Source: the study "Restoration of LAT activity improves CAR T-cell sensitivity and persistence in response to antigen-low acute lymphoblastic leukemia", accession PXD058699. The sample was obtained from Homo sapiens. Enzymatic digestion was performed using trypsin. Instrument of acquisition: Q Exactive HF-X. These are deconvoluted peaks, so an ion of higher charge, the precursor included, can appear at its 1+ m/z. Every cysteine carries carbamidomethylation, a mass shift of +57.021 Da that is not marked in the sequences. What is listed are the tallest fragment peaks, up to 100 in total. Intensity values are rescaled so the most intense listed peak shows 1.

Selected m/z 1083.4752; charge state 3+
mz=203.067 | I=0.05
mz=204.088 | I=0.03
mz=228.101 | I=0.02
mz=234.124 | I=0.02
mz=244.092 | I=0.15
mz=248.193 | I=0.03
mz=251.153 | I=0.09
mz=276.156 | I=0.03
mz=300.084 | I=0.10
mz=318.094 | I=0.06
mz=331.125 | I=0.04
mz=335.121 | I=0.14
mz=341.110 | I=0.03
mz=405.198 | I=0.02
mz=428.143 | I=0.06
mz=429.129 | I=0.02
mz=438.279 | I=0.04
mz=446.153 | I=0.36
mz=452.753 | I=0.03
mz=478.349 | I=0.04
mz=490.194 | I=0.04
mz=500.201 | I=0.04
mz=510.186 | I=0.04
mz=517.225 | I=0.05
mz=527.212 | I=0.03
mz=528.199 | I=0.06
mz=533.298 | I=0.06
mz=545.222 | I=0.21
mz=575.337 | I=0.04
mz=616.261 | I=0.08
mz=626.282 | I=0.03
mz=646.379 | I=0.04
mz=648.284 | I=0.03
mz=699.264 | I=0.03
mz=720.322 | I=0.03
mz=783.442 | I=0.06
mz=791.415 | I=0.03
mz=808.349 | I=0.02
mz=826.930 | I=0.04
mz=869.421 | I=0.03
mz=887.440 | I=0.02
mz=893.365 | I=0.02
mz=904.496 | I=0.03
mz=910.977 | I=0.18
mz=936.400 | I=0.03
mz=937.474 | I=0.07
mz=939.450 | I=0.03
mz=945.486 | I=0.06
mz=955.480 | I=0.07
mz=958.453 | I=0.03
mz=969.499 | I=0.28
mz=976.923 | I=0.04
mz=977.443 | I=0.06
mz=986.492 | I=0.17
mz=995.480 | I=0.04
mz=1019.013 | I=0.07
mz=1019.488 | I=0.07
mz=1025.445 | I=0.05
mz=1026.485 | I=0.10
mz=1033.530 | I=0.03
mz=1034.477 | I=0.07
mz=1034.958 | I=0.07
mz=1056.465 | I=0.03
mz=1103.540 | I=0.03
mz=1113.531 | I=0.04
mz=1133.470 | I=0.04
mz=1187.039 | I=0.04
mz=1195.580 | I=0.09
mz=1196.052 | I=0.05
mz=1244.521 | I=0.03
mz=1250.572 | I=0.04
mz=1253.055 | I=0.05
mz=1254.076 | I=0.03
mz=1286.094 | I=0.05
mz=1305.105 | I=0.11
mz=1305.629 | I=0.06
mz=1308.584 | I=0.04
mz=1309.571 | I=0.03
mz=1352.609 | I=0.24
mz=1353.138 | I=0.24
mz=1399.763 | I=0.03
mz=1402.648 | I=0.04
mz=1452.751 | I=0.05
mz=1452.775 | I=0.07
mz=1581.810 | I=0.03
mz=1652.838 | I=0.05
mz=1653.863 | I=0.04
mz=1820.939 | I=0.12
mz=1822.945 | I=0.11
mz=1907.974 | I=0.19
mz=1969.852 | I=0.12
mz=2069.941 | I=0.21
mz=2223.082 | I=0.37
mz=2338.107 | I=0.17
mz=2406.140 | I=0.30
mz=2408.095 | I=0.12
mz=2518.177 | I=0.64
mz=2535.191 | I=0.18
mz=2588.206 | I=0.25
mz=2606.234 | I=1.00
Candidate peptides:
1. DSDQVAQS[Phospho]DGEESPAAEEQLLGEHIKEEK	70%
2. DSDQVAQSDGEES[Phospho]PAAEEQLLGEHIKEEK	25%
Protein's organism: Homo sapiens
Precursor neutral mass: 3247.404 Da
Annotation, taking the likeliest candidate: 2606.234 -> y24-H3PO4; 2223.082 -> y20; 446.153 -> b4; 969.499 -> y8; 1352.609 -> y24^2+; 545.222 -> b5; 1907.974 -> y17; 2535.191 -> y23-H3PO4; 910.977 -> y16^2+; 2338.107 -> y21; 244.092 -> int. DQ; 1820.939 -> y16; 300.084 -> b3-H2O; 251.153 -> int. HI; 616.261 -> b6; 1452.775 -> y12; 1019.013 -> y18^2+; 318.094 -> b3; 528.199 -> b5-NH3; 945.486 -> y17-H2O^2+; 533.298 -> y4; 783.442 -> y6; 428.143 -> b4-H2O; 203.067 -> b2; 1253.055 -> y22^2+; 517.225 -> a5; 646.379 -> y5; 1308.584 -> y23-NH3^2+; 331.125 -> int. SDQ; 826.930 -> y14^2+; 1581.810 -> y13; 1309.571 -> b25-H3PO4^2+; 626.282 -> int. PAAEEQ; 527.212 -> b5-H2O; 276.156 -> y2; 1103.540 -> y20-NH3^2+; 791.415 -> y13^2+; 405.198 -> y3; 429.129 -> b4-NH3